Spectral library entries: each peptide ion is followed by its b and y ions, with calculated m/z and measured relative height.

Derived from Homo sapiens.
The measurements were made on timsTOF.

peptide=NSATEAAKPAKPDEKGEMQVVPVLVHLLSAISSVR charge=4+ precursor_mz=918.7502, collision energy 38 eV
361.22(47) = y3
503.21(75) = b5
541.82(100) = y10^2
574.25(35) = b6
632.37(24) = y6
641.33(81) = b13^2
647.90(48) = y12^2
719.40(20) = y7
832.49(48) = y8
945.57(61) = y9
992.48(26) = b19^2
1069.56(37) = b11
1082.63(25) = y10
1181.70(41) = y11
1295.68(33) = b25^2
1302.21(46) = y24^2

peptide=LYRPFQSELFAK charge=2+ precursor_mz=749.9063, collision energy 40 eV
277.15(100) = b2
433.26(85) = b3
607.34(57) = y5
677.38(85) = b5
1021.51(99) = b8
1066.56(48) = y9
1134.59(45) = b9
1352.70(40) = b11

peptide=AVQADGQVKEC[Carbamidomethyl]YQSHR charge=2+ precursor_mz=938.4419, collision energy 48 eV
299.17(100) = b3
370.21(66) = b4
399.21(87) = y3
485.24(27) = b5
527.27(31) = y4
670.32(21) = b7
690.33(83) = y5
769.38(42) = b8
850.36(57) = y6
979.41(67) = y7
1026.52(41) = b10
1107.50(45) = y8

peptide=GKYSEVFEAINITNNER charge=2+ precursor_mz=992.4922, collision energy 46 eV
436.22(36) = b4
532.25(89) = y4
565.26(85) = b5
633.30(15) = y5
664.33(79) = b6
746.38(61) = y6
811.40(100) = b7
860.42(68) = y7
940.44(79) = b8
973.51(40) = y8
1044.54(84) = y9
1124.56(72) = b10
1173.59(60) = y10
1320.65(56) = y11
1351.69(28) = b12
1419.72(20) = y12

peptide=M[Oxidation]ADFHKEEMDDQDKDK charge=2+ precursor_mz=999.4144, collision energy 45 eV
390.23(100) = y3
618.23(82) = b5
633.32(77) = y5
746.33(81) = b6
1123.46(36) = y9

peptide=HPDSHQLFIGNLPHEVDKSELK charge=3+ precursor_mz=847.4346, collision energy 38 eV
408.19(42) = b7^2
437.18(76) = b4
476.27(54) = y4
591.31(61) = y10^2
623.80(100) = b11^2
680.34(67) = b12^2
861.92(42) = b15^2
947.50(40) = y8
962.45(43) = b8
1084.56(45) = y9
1096.08(23) = y19^2
1153.59(34) = y20^2
1181.62(22) = y10
1359.68(5) = b12

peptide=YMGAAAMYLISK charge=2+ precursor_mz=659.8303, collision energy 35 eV
234.14(43) = y2
295.11(52) = b2
347.23(67) = y3
352.13(33) = b3
423.17(50) = b4
460.31(59) = y4
565.24(30) = b6
623.38(33) = y5
696.28(39) = b7
754.42(84) = y6
825.45(100) = y7
896.49(62) = y8
967.53(43) = y9
972.43(20) = b9
1024.55(67) = y10
1155.59(11) = y11

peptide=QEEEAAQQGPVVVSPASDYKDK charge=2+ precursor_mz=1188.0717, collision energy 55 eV
390.23(41) = y3
516.19(65) = b4
658.27(59) = b6
786.33(75) = b7
826.39(69) = y7
914.39(26) = b8
923.45(85) = y8
1010.48(47) = y9
1109.55(100) = y10
1167.53(36) = b11

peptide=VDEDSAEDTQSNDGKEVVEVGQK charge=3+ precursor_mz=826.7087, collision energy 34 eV
332.19(58) = y3
344.15(73) = b3
459.17(100) = b4
536.80(62) = y10^2
546.20(55) = b5
560.30(50) = y5
594.32(91) = y11^2
617.24(48) = b6
659.37(51) = y6
694.85(81) = y13^2
746.28(88) = b7
758.88(94) = y14^2
809.41(10) = y15^2
866.92(64) = y16^2
931.44(31) = y17^2
966.96(85) = y18^2
1010.48(78) = y19^2
1067.99(65) = y20^2
1132.51(52) = y21^2
1190.03(15) = y22^2

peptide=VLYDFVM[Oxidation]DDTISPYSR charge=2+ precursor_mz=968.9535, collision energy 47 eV
491.25(100) = b4
522.27(26) = y4
609.30(65) = y5
638.32(49) = b5
737.39(37) = b6
823.43(22) = y7
938.46(58) = y8
1053.48(59) = y9
1114.48(33) = b9
1200.52(33) = y10
1299.59(58) = y11

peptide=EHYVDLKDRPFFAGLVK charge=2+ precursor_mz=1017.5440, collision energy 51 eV
246.18(30) = y2
267.11(87) = b2
430.17(100) = b3
529.24(23) = b4
634.39(56) = y6
644.27(56) = b5
878.51(64) = y8
1000.47(60) = b8
1149.64(73) = y10
1277.74(57) = y11
1390.82(13) = y12

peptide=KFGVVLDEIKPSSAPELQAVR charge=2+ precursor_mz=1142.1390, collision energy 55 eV
473.28(61) = y4
531.33(11) = b5
586.37(85) = y5
644.41(100) = b6
759.44(94) = b7
812.46(46) = y7
883.50(81) = y8
888.48(53) = b8
1001.57(13) = b9
1129.66(30) = b10
1154.62(34) = y11
1282.71(71) = y12